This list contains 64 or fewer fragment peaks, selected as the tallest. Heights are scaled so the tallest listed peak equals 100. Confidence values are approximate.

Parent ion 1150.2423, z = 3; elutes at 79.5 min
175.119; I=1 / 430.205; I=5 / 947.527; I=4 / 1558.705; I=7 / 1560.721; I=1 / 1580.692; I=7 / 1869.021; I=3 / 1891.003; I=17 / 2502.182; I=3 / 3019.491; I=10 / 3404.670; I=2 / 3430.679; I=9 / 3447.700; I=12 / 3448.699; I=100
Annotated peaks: 175.119 -> y1 +R; 947.527 -> y9; 1869.021 -> y18; 3019.491 -> y31; 430.205 -> b4; 1580.692 -> b17; 2502.182 -> b26; 3448.699 -> prec
Sequences that fit:
- RSADGGVSATTTANPGDPLQANVAIDSLFPAASVR + a sodium ion in place of a proton (+21.982 Da) (site open) (40%)
- something else (60%)
Neutral mass: 3447.705 Da

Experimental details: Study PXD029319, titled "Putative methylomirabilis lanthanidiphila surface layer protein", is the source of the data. organism=Candidatus Methylomirabilis lanthanidiphila. Recorded for this sample: material: enriched S-layer patches from bioreactor enrichment culture; medium: nitrite mineral medium with methane; extract: S-layer enrichment (SDS boiling, ultracentrifugation). Digestion: trypsin. MS/MS acquired on Q Exactive.